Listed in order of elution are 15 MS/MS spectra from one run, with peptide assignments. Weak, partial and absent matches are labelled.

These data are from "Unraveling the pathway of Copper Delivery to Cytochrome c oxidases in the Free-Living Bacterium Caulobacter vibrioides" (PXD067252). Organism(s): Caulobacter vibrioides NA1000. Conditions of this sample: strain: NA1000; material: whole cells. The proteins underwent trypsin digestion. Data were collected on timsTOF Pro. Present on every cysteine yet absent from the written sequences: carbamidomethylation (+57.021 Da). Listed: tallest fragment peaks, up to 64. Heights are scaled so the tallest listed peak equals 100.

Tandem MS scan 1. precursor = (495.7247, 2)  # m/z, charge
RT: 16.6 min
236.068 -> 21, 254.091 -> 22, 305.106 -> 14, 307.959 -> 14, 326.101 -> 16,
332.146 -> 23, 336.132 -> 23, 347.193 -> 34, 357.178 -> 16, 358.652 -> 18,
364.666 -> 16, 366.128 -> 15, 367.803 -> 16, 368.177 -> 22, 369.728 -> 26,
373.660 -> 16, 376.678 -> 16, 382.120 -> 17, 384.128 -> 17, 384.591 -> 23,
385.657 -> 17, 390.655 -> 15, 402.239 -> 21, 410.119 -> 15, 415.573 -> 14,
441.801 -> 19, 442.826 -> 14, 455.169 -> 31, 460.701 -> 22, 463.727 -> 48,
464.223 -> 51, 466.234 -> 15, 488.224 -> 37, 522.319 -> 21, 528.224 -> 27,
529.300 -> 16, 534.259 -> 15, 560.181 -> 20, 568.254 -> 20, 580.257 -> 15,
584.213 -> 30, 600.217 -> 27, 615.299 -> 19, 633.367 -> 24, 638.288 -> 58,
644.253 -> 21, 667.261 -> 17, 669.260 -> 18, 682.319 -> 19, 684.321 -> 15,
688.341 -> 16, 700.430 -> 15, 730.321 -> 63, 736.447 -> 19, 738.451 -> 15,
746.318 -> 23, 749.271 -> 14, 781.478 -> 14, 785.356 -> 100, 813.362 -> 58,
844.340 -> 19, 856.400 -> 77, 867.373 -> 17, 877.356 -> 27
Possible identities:
#1 LM[+15.9949]DHMAEK	80%
#2 LMDHM[+15.9949]AEK	10%
Assigned peaks (top candidate): 730.321 = y6; 813.362 = y7-CH4SO; 463.727 = p-CH4SO++; 347.193 = y3; 877.356 = y7; 644.253 = b5; 844.340 = b7; 615.299 = y5; 580.257 = b5-CH4SO

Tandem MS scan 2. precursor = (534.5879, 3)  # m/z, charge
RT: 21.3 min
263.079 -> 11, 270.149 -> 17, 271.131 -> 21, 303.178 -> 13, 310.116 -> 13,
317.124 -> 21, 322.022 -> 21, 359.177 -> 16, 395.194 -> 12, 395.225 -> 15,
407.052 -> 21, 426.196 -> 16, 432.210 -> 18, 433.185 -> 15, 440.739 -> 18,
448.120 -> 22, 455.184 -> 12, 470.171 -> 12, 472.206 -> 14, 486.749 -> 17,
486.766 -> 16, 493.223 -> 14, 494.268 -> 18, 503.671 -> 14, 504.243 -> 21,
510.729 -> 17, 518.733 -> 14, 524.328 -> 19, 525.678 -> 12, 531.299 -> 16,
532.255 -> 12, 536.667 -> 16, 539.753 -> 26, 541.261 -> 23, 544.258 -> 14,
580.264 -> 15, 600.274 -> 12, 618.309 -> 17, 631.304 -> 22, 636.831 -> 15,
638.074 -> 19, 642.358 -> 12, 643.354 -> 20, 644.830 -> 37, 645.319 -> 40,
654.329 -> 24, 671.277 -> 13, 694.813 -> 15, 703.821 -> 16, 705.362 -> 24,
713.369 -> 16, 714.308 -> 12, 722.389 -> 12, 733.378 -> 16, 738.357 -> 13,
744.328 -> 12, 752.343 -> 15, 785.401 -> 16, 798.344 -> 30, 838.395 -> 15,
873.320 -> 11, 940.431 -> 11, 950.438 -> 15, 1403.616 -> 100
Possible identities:
#1 VVCGVHNMSSVEAGR	99%
Modifications: only the fixed ones; Precursor error: -1.9 ppm
Assigned peaks: 1403.616 = y13; 705.362 = y7; 618.309 = y6; 359.177 = b3; 531.299 = y5; 950.438 = y9; 544.258 = y10++; 303.178 = y3

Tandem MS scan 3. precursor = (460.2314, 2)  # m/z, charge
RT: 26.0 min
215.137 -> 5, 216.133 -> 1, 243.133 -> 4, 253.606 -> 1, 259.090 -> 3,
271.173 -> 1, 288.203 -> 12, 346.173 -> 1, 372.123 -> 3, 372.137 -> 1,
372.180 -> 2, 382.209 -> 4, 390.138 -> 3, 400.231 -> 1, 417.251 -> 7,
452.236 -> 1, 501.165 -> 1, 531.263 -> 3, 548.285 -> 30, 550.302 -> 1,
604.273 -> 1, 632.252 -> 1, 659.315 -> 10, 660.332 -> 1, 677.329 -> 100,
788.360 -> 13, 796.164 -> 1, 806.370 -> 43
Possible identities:
#1 LEEMEIR	99%
Modifications: none; Precursor error: +0.2 ppm
Assigned peaks: 677.329 = y5; 806.370 = y6; 548.285 = y4; 788.360 = y6-H2O; 288.203 = y2; 659.315 = y5-H2O; 417.251 = y3; 215.137 = a2; 243.133 = b2; 531.263 = y4-NH3; 259.090 = int EE; 372.180 = b3; 271.173 = y2-NH3; 632.252 = b5

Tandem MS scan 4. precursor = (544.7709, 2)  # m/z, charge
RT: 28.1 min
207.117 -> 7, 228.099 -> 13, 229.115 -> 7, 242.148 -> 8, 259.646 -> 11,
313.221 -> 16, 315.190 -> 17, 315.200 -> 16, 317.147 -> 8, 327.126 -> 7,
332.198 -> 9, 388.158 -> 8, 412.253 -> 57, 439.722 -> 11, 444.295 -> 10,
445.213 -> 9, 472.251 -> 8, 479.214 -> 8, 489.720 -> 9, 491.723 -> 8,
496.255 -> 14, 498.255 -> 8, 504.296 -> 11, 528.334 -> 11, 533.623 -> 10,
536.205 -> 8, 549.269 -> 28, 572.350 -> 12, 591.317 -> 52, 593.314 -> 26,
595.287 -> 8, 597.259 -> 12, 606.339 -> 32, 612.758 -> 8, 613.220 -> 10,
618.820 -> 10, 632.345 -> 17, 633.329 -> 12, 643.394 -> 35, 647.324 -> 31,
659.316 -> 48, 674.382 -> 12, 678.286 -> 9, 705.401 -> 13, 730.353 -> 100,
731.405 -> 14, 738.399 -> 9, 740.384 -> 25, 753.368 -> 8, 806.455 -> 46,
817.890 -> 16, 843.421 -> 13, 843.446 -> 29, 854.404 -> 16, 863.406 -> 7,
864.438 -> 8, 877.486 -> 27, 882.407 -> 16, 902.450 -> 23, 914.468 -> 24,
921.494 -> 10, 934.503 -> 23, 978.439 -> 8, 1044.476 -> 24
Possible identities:
#1 SSAIAYSSFR	99%
Modifications: none; Precursor error: -2.4 ppm
Assigned peaks: 730.353 = y6; 659.316 = y5; 843.446 = y7; 914.468 = y8; 496.255 = y4; 228.099 = b3-H2O
Apparently also in the isolation window: LAGVGLDSSEVGHPPAK, charge 3, m/z 545.29; its peaks: 242.148 = b3; 412.253 = y4; 606.339 = y6; 705.401 = y7

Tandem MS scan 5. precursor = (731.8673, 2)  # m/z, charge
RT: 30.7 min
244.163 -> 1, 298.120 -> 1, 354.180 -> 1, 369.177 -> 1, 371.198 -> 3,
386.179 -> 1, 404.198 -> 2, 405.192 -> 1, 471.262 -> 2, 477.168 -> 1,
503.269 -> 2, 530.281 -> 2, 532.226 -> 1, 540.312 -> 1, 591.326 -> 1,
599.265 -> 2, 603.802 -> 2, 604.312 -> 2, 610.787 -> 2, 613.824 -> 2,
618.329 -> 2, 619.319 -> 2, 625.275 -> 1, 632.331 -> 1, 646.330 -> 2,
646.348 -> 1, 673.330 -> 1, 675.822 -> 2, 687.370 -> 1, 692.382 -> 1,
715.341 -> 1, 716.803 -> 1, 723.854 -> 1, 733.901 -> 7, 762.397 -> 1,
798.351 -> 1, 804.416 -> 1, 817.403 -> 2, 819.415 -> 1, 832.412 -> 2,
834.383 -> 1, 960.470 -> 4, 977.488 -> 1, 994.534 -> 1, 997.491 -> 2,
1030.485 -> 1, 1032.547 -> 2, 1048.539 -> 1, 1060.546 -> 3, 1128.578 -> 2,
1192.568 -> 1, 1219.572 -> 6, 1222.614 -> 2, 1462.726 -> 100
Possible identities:
#1 VRDQFWQVCPK	90%
Modifications: only the fixed ones; Precursor error: +0.9 ppm
Assigned peaks: 1462.726 = p; 1219.572 = b9; 960.470 = b7; 371.198 = b3; 503.269 = y4; 530.281 = b8++; 817.403 = y6; 404.198 = y3; 646.330 = b5; 832.412 = b6; 673.330 = y10-H2O++; 804.416 = a6; 244.163 = y2; 354.180 = b3-NH3

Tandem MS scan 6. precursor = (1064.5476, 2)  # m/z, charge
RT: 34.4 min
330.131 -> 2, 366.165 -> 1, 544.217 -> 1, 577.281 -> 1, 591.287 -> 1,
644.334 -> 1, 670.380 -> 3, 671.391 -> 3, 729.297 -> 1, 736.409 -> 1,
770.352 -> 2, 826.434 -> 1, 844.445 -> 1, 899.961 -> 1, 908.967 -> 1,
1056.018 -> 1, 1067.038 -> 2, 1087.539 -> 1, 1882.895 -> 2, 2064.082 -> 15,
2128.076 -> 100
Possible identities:
#1 LAEEFVSAM[+15.9949]EHVVGPQAAVK	60%
#2 none of these	40%
Assigned peaks: 2128.076 = p; 670.380 = y7; 1882.895 = b18; 1056.018 = p-NH3++

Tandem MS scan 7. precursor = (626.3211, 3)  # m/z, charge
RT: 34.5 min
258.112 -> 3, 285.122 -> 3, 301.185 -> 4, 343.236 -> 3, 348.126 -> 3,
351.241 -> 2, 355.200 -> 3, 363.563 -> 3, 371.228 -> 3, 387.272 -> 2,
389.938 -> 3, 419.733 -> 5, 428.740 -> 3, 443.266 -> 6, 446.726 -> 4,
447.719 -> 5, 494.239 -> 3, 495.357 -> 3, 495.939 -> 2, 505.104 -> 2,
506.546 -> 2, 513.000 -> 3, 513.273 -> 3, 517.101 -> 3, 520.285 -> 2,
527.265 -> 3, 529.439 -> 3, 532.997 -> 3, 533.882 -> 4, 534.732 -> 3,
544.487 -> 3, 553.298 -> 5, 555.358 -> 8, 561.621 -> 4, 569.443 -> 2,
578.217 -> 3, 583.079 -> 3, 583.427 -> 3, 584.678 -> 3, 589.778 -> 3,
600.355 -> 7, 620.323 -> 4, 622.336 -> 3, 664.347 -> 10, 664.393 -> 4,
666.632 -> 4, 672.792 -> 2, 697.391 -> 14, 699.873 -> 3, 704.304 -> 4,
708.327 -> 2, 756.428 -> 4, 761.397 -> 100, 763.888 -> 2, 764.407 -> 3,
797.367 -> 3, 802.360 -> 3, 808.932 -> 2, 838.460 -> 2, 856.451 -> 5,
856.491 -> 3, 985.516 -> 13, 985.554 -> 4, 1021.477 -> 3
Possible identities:
#1 KEIAIAETEMPGLM[+15.9949]ATR	90%
Modifications: oxidation on M14; Precursor error: -1.0 ppm
Assigned peaks: 761.397 = y7; 985.516 = b9; 664.347 = y6; 555.358 = b5; 419.733 = b8-H2O++; 620.323 = p-H2O+++; 446.726 = y8++; 494.239 = y4; 856.491 = b8; 428.740 = b8++; 1021.477 = y9; 371.228 = b3; 343.236 = a3; 838.460 = b8-H2O

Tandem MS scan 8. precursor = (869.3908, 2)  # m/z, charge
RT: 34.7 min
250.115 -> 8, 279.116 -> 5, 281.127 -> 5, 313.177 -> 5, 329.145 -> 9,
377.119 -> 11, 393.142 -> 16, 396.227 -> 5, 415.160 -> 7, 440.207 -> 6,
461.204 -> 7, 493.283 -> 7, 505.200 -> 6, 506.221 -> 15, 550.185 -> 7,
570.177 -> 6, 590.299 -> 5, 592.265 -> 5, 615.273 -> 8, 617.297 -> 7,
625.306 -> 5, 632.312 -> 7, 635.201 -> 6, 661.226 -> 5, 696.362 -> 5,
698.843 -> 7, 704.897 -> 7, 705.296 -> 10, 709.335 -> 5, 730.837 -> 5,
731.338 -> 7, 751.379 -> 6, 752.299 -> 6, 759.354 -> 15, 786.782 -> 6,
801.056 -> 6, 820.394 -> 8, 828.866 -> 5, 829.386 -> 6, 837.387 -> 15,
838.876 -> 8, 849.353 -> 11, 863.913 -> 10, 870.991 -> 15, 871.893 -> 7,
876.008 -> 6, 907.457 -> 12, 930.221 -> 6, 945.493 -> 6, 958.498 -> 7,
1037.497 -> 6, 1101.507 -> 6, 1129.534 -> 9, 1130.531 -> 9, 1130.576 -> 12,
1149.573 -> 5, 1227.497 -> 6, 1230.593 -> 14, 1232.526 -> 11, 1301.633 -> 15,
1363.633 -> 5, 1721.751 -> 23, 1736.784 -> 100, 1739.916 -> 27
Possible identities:
#1 NYDIMNDLM[+15.9949]SGGVHR	90%
Modifications: oxidation on M9; Precursor error: +3.5 ppm
Assigned peaks: 393.142 = b3; 759.354 = y7; 506.221 = b4; 837.387 = p-CH4SO++; 250.115 = a2; 731.338 = y13++ isotope; 1101.507 = y10; 730.837 = y13++

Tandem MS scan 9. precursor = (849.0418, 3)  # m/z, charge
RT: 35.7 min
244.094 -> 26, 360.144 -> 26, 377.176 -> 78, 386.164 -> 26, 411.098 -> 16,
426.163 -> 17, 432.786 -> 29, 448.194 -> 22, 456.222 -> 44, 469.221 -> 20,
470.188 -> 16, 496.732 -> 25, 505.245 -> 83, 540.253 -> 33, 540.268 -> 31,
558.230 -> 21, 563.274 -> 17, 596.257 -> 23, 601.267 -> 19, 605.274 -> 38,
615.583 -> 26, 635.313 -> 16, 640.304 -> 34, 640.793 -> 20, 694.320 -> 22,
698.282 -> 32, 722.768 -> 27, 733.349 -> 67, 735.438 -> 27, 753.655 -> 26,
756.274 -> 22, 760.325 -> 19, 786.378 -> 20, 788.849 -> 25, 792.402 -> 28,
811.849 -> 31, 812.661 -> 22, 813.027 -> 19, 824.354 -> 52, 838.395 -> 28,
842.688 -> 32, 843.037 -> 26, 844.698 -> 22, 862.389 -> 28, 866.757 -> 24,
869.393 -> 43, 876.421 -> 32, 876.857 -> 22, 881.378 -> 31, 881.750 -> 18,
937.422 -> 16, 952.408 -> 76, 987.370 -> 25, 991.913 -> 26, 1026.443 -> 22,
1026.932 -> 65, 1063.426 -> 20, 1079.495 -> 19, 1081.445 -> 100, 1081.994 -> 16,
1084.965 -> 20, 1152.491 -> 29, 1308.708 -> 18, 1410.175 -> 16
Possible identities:
#1 DHVESQGAIAAAENAEEEMSVSDR	90%
Modifications: none; Precursor error: +0.1 ppm
Assigned peaks: 1081.445 = y9; 377.176 = y3; 952.408 = y8; 1026.932 = b20-NH3++; 824.354 = b8; 640.304 = b13++; 540.253 = b11++; 698.282 = y12++; 1152.491 = y10; 244.094 = int EN; 386.164 = int AAEN; 843.037 = p-H2O+++; 991.913 = b19++; 360.144 = y3-NH3; 788.849 = b16-NH3++; 694.320 = y6; 1026.443 = b20-H2O++; 1063.426 = y9-H2O; 1084.965 = b21++; 469.221 = b9++; 760.325 = y14-H2O++; 1079.495 = b11; 563.274 = y5; 937.422 = b9

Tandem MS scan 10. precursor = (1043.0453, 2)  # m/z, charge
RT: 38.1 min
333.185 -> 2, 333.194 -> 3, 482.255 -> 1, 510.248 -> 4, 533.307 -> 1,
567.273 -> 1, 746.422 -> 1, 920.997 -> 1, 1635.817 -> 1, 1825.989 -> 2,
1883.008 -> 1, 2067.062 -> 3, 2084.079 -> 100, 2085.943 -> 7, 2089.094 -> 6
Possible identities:
#1 MAGHLGQETVTTLNVTVWK	90%
Modifications: none; Precursor error: +1.7 ppm
Assigned peaks: 510.248 = b5; 333.194 = y2; 1825.989 = y16; 482.255 = a5; 533.307 = y4; 567.273 = b6; 1883.008 = y17; 1635.817 = b16-H2O; 746.422 = y6

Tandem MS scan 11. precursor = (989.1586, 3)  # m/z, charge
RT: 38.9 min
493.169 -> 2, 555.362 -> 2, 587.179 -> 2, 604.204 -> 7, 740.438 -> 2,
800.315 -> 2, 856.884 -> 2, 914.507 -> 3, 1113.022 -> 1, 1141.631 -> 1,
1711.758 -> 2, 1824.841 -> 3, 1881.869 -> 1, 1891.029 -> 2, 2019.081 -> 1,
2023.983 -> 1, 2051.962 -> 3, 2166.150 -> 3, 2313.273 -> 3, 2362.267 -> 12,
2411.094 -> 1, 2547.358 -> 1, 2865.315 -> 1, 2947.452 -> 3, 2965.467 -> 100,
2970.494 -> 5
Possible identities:
#1 MGDDGQPVFQSNHAGGILGGISSGQPIVAR	90%
Modifications: none; Precursor error: +0.9 ppm
Assigned peaks: 2965.467 = p; 2362.267 = y24; 604.204 = b6; 2051.962 = b21; 1824.841 = b18; 914.507 = y9; 2166.150 = y22; 1711.758 = b17; 587.179 = b6-NH3; 800.315 = b8; 555.362 = y5; 1891.029 = y20; 740.438 = y7; 2019.081 = y21; 1141.631 = y12; 1881.869 = b19; 2411.094 = b25; 2547.358 = y26

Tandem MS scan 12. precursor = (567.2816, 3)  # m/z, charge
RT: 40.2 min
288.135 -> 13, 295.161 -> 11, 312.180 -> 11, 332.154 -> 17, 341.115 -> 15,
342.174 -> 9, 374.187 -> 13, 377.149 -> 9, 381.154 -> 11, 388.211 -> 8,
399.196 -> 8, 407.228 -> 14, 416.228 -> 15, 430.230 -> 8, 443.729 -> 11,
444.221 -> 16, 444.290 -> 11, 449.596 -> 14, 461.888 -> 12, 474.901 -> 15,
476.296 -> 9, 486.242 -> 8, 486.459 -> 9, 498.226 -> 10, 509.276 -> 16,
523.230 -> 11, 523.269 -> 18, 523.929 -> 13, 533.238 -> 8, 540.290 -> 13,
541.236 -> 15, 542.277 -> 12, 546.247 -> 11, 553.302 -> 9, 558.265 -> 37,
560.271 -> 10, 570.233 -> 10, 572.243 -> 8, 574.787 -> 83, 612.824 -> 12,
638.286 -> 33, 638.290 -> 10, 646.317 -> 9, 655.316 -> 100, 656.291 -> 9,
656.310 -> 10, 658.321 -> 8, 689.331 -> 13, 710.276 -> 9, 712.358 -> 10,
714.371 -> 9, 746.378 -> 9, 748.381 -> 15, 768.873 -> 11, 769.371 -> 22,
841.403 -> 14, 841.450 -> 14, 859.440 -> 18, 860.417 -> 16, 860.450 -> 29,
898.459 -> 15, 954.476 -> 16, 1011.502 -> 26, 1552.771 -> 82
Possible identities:
#1 FGFTVHGLWPNGPDR	99%
Modifications: none; Precursor error: -2.2 ppm
Assigned peaks: 655.316 = y6; 574.787 = y10++; 1552.771 = y14; 558.265 = y5; 1011.502 = y9; 523.269 = b9++; 859.440 = b8; 954.476 = y8; 444.221 = y4; 748.381 = y13++; 541.236 = y5-NH3; 841.403 = y7; 841.450 = b8-H2O; 689.331 = b6; 638.290 = y6-NH3; 430.230 = b8++

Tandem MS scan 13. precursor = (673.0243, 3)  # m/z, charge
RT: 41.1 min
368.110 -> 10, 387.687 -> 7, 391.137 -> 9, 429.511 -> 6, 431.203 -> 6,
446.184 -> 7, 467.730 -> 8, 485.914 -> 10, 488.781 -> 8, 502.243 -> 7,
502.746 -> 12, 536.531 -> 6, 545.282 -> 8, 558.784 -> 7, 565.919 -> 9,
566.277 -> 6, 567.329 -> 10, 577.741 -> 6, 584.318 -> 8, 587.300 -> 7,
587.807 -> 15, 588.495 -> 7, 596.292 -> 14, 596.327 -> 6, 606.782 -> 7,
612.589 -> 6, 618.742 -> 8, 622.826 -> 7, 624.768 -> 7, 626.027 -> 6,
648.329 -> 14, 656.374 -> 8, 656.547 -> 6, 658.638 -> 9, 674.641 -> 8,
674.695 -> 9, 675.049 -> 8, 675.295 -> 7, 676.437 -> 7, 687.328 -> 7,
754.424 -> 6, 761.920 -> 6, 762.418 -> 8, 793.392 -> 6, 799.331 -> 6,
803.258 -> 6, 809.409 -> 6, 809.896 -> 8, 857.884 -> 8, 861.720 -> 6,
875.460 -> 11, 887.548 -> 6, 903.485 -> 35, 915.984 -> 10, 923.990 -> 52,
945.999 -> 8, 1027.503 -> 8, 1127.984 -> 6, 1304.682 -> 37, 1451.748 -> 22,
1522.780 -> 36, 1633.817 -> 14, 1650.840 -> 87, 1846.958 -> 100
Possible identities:
#1 GLPVQAFLPALHPDDRDR	90%
Modifications: none; Precursor error: -1.5 ppm
Assigned peaks: 1846.958 = y16; 1650.840 = y14; 923.990 = y16++; 1304.682 = y11; 1522.780 = y13; 1451.748 = y12; 596.292 = y10++; 1633.817 = y14-NH3; 875.460 = y15++; 587.300 = y10-H2O++

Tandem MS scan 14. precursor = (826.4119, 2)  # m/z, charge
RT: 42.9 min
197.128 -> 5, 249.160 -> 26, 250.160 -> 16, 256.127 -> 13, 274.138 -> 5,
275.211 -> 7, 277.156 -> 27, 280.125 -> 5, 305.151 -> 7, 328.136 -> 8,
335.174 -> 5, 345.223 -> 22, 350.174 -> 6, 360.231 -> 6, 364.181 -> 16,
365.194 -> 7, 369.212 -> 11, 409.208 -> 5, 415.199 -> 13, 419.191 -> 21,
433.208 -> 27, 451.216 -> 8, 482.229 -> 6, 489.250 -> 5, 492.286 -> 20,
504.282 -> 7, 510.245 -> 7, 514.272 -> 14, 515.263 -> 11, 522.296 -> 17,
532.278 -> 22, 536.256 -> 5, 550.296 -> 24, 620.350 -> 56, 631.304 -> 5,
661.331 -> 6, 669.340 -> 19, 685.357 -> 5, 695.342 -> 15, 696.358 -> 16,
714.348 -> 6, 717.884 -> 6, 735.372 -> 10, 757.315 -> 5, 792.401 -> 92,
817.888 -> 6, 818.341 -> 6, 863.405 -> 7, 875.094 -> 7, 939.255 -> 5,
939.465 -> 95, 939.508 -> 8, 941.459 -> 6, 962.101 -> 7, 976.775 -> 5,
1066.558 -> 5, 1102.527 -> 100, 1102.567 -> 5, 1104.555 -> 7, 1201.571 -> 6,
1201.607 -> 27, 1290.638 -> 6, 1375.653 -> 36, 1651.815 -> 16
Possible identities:
#1 YLSSVYFGDGAFGLR	99%
Modifications: none; Precursor error: +3.0 ppm
Assigned peaks: 1102.527 = y10; 939.465 = y9; 792.401 = y8; 620.350 = y6; 1375.653 = y13; 277.156 = b2; 1201.607 = y11; 433.208 = b4-H2O; 249.160 = a2; 550.296 = b5; 532.278 = b5-H2O; 345.223 = y3; 492.286 = y4; 1651.815 = p; 364.181 = b3; 695.342 = b6-H2O; 256.127 = int SSV-H2O; 735.372 = y7; 451.216 = b4; 817.888 = p-NH3++; 274.138 = int SSV

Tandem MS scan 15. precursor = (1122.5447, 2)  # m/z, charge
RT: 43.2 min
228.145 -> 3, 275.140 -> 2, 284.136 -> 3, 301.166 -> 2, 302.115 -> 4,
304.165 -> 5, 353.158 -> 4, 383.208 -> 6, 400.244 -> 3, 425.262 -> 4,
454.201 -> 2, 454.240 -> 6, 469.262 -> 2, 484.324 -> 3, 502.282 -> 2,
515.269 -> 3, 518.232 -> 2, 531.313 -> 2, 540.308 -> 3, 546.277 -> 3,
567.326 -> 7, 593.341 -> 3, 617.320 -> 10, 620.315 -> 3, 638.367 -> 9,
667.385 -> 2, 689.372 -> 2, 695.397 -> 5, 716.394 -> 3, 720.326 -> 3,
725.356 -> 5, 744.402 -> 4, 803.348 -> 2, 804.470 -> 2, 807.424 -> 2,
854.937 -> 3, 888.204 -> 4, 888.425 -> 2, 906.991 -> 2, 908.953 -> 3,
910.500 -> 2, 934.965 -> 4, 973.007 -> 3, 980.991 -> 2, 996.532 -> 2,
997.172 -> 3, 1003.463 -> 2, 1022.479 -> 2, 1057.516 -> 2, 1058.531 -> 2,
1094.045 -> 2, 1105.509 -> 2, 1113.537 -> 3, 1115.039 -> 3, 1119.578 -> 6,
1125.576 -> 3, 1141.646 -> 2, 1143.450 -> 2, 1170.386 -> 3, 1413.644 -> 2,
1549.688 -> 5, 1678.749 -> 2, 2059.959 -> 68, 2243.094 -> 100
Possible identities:
#1 LAPWVAGDVYDPEDVAELER	90%
Modifications: none; Precursor error: +0.1 ppm
Assigned peaks: 2059.959 = y18; 617.320 = y5; 638.367 = b6; 567.326 = b5; 383.208 = int PWV; 1549.688 = y13; 695.397 = b7; 304.165 = y2; 716.394 = y6; 1113.537 = p-H2O++; 1413.644 = b13; 1057.516 = y9